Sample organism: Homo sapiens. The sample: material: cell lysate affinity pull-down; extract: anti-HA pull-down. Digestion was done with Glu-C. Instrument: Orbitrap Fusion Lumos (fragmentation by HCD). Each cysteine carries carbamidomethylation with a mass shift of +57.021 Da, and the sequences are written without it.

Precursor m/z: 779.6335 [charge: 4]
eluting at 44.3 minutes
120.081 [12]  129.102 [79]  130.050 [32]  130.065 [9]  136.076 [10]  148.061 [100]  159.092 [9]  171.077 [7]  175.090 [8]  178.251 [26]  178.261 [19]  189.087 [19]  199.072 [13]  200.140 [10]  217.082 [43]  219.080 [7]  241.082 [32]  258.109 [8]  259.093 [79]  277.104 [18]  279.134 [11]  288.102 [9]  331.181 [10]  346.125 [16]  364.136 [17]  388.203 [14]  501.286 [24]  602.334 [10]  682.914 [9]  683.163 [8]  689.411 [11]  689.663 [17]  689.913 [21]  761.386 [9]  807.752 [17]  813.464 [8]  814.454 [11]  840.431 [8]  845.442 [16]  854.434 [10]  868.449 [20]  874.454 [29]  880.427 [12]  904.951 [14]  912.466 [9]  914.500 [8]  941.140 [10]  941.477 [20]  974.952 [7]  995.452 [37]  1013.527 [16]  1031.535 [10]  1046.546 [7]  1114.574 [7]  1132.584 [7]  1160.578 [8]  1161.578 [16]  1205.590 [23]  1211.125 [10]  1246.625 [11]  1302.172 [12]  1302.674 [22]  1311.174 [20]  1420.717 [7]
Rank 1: MAKGITYDDPIKTSWTPPRYVLSMSEE - 0.99
PTMs: none; Monoisotopic mass: 3114.5042 Da; Error: +0.2 ppm; Explained intensity: 61%; Organism: Homo sapiens; Residues whose order the peaks leave open: M1-K3, Y7-D8, P10-I11, K12-S14, P17-Y20
Marked peaks: y1-H2O 130.050 | imm Y 136.076 | y1 148.061 | imm W 159.092 | int TS-H2O 171.077 | a2 175.090 | int TS 189.087 | int SE-H2O 199.072 | int AK 200.140 | int SE 217.082 | int SM 219.080 | y2-H2O 259.093 | y2 277.104 | b3 331.181 | y3-H2O 346.125 | y3 364.136 | b4 388.203 | b5 501.286 | b6 602.334 | b14 2+ 761.386 | b21 3+ 807.752 | b22 3+ 845.442 | b15 2+ 854.434 | b23 3+ 874.454 | b8 880.427 | b16 2+ 904.951 | b9 995.452 | b20 2+ 1161.578 | b11 1205.590 | b21 2+ 1211.125 | b23-H2O 2+ 1302.172 | b23-NH3 2+ 1302.674 | b23 2+ 1311.174